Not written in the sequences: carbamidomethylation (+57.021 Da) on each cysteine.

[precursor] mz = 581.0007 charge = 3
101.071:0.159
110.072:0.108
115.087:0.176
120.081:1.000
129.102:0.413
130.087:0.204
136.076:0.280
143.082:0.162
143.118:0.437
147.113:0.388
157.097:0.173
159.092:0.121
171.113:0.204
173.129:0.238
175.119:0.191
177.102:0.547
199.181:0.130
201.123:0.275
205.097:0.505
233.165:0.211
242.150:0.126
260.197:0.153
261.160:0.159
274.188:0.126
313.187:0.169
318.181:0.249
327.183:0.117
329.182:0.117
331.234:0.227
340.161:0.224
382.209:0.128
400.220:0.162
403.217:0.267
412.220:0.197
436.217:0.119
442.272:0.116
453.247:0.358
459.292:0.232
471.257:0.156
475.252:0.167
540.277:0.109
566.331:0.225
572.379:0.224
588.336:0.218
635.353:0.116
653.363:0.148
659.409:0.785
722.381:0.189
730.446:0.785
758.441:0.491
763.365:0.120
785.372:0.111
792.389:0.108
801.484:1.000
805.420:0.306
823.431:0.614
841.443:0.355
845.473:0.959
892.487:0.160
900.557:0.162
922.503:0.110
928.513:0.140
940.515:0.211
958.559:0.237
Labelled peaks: y1 147.11; y2 260.20; y3 331.23; y4 459.29; y5 572.38; y6 659.41; y7 730.45; y8 801.48; y9 900.56; y12^2+ 588.34; b5 453.25; b6 566.33; b7 653.36; b9 841.44; b10 940.52; y1-18 129.10; y1-17 130.09; y4-17 442.27; b5-17 436.22; b7-18 635.35; b8-18 722.38; b9-18 823.43; b10-18 922.50; internal VAA 242.15; internal LQA 313.19; internal QLS 329.18; internal PGGQ 340.16; internal ASLQ 400.22; internal PGGQLS 540.28; Q immonium 101.07
Potential peptides:
1. LPGGQLSSTVAASLQALK (98%)
Modifications: none
Formula: C76H133N21O25
Calculated monoisotopic mass: 1739.9781 Da
Error: +1.2 ppm
Cleavages seen: 12 of 17
Source protein: HEAT repeat-containing protein 5A (HEATR5A, Q86XA9)
Position in protein: 1764-1781
Neutral mass: 1739.980 Da
Order not fixed by the main ion series: L1-Q5, S8-T9

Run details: The sample comes from Homo sapiens. Sample details: material: cell line; strain: KURAMOCHI. Enzyme used for proteolysis: trypsin. Peptide fragmentation: HCD.